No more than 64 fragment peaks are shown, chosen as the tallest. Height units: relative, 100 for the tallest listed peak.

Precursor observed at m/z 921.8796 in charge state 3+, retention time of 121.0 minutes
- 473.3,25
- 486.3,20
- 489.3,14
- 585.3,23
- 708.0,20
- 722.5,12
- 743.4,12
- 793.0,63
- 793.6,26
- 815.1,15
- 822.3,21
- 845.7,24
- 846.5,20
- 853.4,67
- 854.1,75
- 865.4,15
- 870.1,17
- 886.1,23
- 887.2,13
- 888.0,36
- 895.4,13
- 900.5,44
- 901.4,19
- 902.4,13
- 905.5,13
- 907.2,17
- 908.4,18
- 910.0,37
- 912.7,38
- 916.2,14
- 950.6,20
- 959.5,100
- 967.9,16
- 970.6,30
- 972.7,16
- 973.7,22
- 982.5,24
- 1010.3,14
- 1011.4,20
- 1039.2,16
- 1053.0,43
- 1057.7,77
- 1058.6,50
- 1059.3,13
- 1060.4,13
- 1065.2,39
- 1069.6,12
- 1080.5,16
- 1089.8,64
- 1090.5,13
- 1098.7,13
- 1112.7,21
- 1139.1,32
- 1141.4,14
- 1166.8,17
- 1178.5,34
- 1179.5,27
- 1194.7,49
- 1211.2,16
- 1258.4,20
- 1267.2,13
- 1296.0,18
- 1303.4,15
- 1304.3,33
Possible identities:
  [+229.1629]-QQVHVELDVAK[+229.1629]PDLTAALK[+229.1629] at M+1 | 85%
Elemental formula: C116[13C]12H215N28[15N]3O35; Cleavages seen: 11 of 18; Protein: Glial fibrillary acidic protein (GFAP, P14136); Residues: 218-236; Taxon: Homo sapiens; Precursor neutral mass: 2762.617 Da (M+1 peak); Order not fixed by the main ion series: Q1-Q2, V5-E6, L7-D8, P12-D13, L14-A17
Assigned peaks: 486.3: b2; 489.3: y2; 585.3: b3; 708.0: y9 2+; 722.5: b4; 743.4: y10 2+; 793.0: y11 2+; 845.7: y6; 853.4: b11 2+; 907.2: y13 2+; 950.6: b6; 959.5: b13 2+; 1057.7: y8; 1058.6: y8 iso1; 1089.8: y16 2+; 1139.1: y17 2+; 1178.5: b8; 1179.5: b8 iso1; 1194.7: b18 2+

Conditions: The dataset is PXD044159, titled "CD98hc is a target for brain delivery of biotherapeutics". The sample originates from Homo sapiens. Cleaved with trypsin. Instrument: Orbitrap Fusion; fragmentation: CID. Fragment masses are of low resolution, good to about 0.5 m/z.